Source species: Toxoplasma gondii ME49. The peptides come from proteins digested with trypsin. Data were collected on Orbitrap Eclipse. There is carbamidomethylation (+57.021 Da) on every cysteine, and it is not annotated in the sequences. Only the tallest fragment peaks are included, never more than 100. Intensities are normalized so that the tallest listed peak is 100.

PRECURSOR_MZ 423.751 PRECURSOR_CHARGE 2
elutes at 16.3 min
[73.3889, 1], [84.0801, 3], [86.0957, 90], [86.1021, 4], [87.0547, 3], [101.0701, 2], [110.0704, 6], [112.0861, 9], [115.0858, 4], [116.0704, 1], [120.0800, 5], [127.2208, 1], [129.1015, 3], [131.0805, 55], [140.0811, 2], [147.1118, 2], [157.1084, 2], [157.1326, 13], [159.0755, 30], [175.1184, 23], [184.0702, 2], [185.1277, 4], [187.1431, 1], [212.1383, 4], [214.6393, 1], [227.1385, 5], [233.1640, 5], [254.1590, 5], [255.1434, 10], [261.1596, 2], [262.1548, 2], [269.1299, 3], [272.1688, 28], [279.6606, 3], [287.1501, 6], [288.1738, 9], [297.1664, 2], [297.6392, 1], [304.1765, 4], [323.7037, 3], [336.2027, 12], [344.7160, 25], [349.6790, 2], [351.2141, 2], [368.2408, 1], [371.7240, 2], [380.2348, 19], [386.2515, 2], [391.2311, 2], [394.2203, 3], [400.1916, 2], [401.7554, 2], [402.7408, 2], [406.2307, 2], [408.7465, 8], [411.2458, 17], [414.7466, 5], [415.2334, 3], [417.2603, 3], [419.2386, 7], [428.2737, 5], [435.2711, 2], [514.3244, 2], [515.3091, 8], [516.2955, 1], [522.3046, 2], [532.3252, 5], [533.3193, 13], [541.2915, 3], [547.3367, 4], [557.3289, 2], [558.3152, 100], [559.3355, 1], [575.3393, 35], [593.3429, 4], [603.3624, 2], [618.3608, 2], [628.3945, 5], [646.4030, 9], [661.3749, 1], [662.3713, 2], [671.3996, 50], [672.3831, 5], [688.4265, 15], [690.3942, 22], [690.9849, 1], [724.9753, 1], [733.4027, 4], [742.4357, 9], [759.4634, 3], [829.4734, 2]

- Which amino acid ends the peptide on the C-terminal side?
  Arginine [R].

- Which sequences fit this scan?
  SAIFRPR [near certain, 99%]

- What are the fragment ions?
  - y1, 175.1184
- y2, 272.1688
- y3, 428.2737
- y5, 688.4265
- y5 2+, 344.7160
- y6, 759.4634
- y6 2+, 380.2348
- b2, 159.0755
- b6, 672.3831
- y1-H2O, 157.1084
- y2-H2O, 254.1590
- y2-NH3, 255.1434
- y3-NH3, 411.2458
- y4-H2O, 557.3289
- y4-NH3, 558.3152
- y5-NH3, 671.3996
- y5-NH3 2+, 336.2027
- y6-NH3, 742.4357
- y6-NH3 2+, 371.7240
- a2, 131.0805
- parent-H2O 2+, 414.7466
- parent-NH3 2+, 415.2334
- AI-CO internal, 157.1326
- AI internal, 185.1277
- IF-CO internal, 233.1640
- IF internal, 261.1596
- FR internal, 304.1765
- IFR internal, 417.2603
- immonium L/I, 86.0957
- immonium R-NH3, 112.0861
- immonium F, 120.0800

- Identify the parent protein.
  Rhoptry neck protein RON3 (RON3, S8EX30), residues 799 to 805 (shared; other genes: 1).

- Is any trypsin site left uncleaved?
  There are none.